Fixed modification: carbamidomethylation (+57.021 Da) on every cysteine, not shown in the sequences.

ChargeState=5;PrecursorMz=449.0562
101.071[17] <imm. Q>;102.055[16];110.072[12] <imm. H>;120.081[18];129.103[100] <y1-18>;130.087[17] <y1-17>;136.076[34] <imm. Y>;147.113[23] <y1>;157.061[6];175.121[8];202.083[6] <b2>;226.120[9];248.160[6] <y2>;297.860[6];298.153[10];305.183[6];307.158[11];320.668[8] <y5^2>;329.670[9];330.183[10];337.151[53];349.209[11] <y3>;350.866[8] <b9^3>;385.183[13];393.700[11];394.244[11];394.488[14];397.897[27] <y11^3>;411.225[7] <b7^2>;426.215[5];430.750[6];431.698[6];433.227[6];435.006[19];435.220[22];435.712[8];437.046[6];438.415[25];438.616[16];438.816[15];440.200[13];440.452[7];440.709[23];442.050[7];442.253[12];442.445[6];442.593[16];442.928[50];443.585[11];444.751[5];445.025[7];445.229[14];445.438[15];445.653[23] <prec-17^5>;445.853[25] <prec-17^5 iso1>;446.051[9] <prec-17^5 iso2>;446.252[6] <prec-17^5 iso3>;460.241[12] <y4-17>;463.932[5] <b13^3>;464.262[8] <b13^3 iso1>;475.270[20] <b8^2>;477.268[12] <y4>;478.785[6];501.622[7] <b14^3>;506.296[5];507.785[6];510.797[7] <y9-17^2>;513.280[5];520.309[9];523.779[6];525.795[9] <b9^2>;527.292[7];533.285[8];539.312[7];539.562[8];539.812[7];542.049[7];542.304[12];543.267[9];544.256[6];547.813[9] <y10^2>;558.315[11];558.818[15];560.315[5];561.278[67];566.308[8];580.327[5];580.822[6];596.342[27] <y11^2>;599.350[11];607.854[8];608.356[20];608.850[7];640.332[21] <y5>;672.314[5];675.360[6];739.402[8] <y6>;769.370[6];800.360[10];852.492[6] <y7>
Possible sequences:
* SNQHRVVKTPGGKLVYQTTK, probability 99%
Modified residues: none; Formula: C98H165N31O29; Calculated mass: 2240.2389 Da; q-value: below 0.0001; Observed mass: 2240.245 Da; Order taken from the database: S1-N2, Q3-V7, G11-K13

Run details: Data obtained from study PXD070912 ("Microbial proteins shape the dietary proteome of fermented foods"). Sample conditions: material: tempeh; extract: SDS lysate, S-Trap tryptic peptides. Digestion of the proteins employed trypsin. Spectra from Orbitrap Exploris 480, fragmentation method HCD.